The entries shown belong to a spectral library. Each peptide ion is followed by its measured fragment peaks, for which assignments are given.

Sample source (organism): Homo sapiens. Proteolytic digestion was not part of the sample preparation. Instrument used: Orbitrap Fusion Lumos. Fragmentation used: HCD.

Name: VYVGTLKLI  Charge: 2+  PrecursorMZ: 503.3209
116.071; 0.410 / 129.102; 0.233 / 132.102; 0.140 = y1
136.076; 0.483 = imm. Y / 167.055; 0.114 / 219.134; 0.094
228.134; 0.072 / 229.118; 0.099 / 235.144; 1.000 = a2
242.186; 0.120 / 246.144; 0.093 / 263.139; 0.554 = b2
274.187; 0.156 / 282.108; 0.072 / 299.061; 0.278
300.118; 0.077 / 353.146; 0.114 / 371.228; 0.071 = int VGTL
373.281; 0.137 = y3 / 387.271; 0.257 / 415.037; 0.108
442.059; 0.080 / 454.193; 0.164 / 472.202; 0.091
485.054; 0.091 / 494.267; 0.073 / 499.324; 0.102
513.339; 0.189 / 517.208; 0.126 / 534.340; 0.486
535.218; 0.083 / 594.397; 0.084 / 612.408; 0.295
626.425; 0.082 = y6-H2O / 630.292; 0.202 / 635.388; 0.630
644.434; 0.288 = y6 / 706.423; 0.089 / 743.502; 0.457 = y7
906.564; 0.109 = y8
Confidence: 0.99

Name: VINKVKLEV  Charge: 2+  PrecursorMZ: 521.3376
129.102; 0.223 / 136.076; 0.105 / 185.165; 1.000 = a2
207.113; 0.122 / 213.160; 0.352 = b2 / 226.119; 0.113
229.118; 0.254 = y2-H2O / 235.107; 0.063 / 243.133; 0.090 = int LE
243.145; 0.129 = int NK / 299.062; 0.063 / 327.203; 0.063 = b3
342.214; 0.090 = int NKV / 406.748; 0.061 = y7-NH3^2+ / 411.202; 0.064
415.261; 0.433 = y7^2+ / 455.297; 0.076 = b4 / 462.799; 0.129 = b8^2+
470.303; 0.071 / 471.285; 0.240 = y4-NH3 / 471.804; 0.449 = y8^2+
488.308; 0.215 = y4 / 512.828; 0.059 = parent-NH3^2+ / 554.366; 0.136 = b5
583.393; 0.166 / 587.377; 0.282 = y5 / 681.375; 0.101
712.436; 0.357 / 715.472; 0.229 = y6 / 752.449; 0.057
780.445; 0.114 / 795.544; 0.118 = b7 / 807.430; 0.094
811.503; 0.098 = y7-H2O / 812.495; 0.090 = y7-NH3 / 825.519; 0.103
829.514; 0.929 = y7 / 894.488; 0.065 / 924.588; 0.093 = b8
942.598; 0.140 = y8
Confidence: 0.99

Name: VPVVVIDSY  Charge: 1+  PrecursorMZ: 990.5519
112.050; 0.031 / 120.081; 0.034 / 129.102; 0.066
136.076; 0.039 = imm. Y / 143.081; 0.025 / 155.081; 0.041
169.134; 0.135 = a2 / 171.076; 0.027 / 171.149; 0.045 = int VV-CO
178.214; 0.031 / 178.222; 0.033 / 185.165; 0.032
197.128; 0.417 = b2 / 199.144; 0.123 = int VV / 228.134; 0.026
229.118; 0.032 = int ID / 268.201; 0.029 = a3 / 269.113; 0.032 = y2
296.197; 0.842 = b3 / 298.213; 0.038 = int VVV / 303.178; 0.025
312.228; 0.044 = int VVI / 328.187; 0.024 = int VID / 367.270; 0.346 = a4
395.265; 1.000 = b4 / 427.254; 0.035 = int VVID / 463.328; 0.028
466.339; 0.193 = a5 / 479.214; 0.037 = y4-H2O / 480.350; 0.024
494.333; 0.357 = b5 / 508.349; 0.137 = int PVVVI / 579.421; 0.031 = a6
607.415; 0.040 = b6 / 623.374; 0.025 = int PVVVID / 722.443; 0.051 = b7
760.414; 0.026 / 945.479; 0.033 / 962.513; 0.152
973.481; 0.025
Confidence: 0.99